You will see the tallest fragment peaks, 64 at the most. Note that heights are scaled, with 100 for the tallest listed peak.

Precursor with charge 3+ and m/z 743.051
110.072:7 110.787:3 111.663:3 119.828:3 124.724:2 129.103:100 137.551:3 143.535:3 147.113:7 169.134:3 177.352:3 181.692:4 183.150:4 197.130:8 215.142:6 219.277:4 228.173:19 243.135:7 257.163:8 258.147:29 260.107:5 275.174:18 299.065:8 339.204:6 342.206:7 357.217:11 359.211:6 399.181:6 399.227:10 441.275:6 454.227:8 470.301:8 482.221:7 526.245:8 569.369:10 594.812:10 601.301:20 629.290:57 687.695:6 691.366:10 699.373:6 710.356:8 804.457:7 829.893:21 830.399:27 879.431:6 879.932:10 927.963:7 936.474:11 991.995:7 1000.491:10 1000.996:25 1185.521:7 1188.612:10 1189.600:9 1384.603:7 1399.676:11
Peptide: VKELVMQVDDEHLSLTDQK
Confidence: 99%
Mods: none
Chemical formula: C95H159N25O34S
Theoretical neutral mass: 2226.1202 Da
Share of listed intensity explained: 52%
Bonds covered: 9 of 18
Protein: Cingulin-like protein 1 (CGNL1, Q0VF96)
Protein positions: 1183-1201
Protein's organism: Homo sapiens
Neutral mass: 2226.131 Da
Order not fixed by the main ion series: V1-K2, M6-Q7, V8-H12, S14-D17
Annotated peaks:
* 110.072 = H immonium
* 129.103 = y1-H2O
* 147.113 = y1
* 228.173 = b2
* 257.163 = y2-H2O
* 258.147 = y2-NH3
* 275.174 = y2
* 339.204 = b3-H2O
* 342.206 = internal ELV
* 357.217 = b3
* 470.301 = b4
* 569.369 = b5
* 691.366 = y6
* 804.457 = y7
* 829.893 = y14^2+
* 830.399 = y14^2+ M+1
* 879.431 = y15^2+
* 879.932 = y15^2+ M+1
* 1000.491 = y17^2+
* 1399.676 = y12

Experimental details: This sample is of Homo sapiens origin. The digest was prepared with trypsin. Fragmentation: HCD.